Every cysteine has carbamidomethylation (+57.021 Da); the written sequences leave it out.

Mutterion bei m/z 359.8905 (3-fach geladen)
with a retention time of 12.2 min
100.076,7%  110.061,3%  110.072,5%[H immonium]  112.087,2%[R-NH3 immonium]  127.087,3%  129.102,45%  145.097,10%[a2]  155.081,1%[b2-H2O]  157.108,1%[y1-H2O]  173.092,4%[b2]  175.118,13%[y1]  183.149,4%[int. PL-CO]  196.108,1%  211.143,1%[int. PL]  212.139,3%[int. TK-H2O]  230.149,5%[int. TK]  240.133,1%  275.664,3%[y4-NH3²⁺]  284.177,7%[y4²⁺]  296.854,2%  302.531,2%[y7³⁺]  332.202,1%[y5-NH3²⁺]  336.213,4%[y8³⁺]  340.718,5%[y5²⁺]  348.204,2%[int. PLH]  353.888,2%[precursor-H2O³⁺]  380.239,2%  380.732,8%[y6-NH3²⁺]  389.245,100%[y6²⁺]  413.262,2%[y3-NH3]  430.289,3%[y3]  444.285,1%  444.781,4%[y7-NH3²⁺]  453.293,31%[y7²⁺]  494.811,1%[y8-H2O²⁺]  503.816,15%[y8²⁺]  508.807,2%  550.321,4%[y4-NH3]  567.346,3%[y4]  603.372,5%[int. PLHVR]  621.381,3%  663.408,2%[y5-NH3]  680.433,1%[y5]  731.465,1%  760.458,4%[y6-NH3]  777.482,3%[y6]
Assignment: ATKPLHVRR (0.99)
Chemical formula: C47H84N18O11 | Cleavages seen: 7 of 8 | Protein's organism: Homo sapiens

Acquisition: The material is from Homo sapiens. The method of fragmentation was HCD.